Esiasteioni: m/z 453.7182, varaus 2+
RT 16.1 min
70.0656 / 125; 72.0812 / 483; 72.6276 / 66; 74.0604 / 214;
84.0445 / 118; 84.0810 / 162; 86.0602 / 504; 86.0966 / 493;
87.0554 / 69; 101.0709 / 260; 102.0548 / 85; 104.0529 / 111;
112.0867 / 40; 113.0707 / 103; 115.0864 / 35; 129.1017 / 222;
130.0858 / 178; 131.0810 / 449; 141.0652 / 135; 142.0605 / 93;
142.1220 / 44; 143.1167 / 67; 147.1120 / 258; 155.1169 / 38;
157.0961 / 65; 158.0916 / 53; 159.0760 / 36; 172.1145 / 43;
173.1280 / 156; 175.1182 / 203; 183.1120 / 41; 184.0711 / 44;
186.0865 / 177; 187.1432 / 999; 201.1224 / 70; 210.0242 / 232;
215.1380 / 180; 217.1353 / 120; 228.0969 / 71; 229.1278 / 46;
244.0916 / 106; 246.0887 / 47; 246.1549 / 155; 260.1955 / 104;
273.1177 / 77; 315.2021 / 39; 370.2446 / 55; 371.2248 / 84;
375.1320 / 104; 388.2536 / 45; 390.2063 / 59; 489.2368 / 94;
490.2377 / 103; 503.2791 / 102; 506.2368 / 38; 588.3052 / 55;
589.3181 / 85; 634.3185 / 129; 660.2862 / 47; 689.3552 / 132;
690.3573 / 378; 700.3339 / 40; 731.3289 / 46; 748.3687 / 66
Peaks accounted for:
- imm(L/I), 86.10
- a1, 131.08
- imm(Q), 101.07
- y1, 147.11
- y1-H2O, 129.10
- imm(T), 74.06
- y1-NH3, 130.09
- imm(K-NH3), 84.08
- y5, 634.32
- imm(Q-NH3), 84.04
- imm(M), 104.05
- y2, 260.20
- int(MDQ), 375.13
- y4, 503.28
- y3-NH3, 371.22
- b2, 273.12
- imm(N), 87.06
- y6, 748.37
- y3-H2O, 370.24
- y6-NH3, 731.33
- y3, 388.25
- b1, 159.08
Leading candidate: [Carbamidomethyl]-TNMDQLK (90%)
Modified residues: carbamidomethylation on the N-terminus | Formula: C36H63N11O14S | Monoisotopic mass: 905.4277 Da | Precursor error: -6.4 ppm | Matched intensity: 37% | Bond coverage: 6 of 6 | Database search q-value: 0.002 | Observed mass: 905.422 Da | Residues the ladder does not order: none

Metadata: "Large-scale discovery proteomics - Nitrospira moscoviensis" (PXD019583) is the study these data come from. Organism of origin: Nitrospira moscoviensis. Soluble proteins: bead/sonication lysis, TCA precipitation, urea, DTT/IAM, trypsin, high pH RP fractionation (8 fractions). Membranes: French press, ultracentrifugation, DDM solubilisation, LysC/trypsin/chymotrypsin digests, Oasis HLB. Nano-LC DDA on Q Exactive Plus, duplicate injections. Sample conditions: run type: fraction series; strain: M-1; genome: NZ_CP011801.1; material: cells; medium: NOB mineral salts medium with nitrite; setting: membrane bioreactor, steady state; extract: soluble protein fraction, high pH reversed-phase fractionated; fraction: high pH fraction 1. The proteins had been digested by trypsin.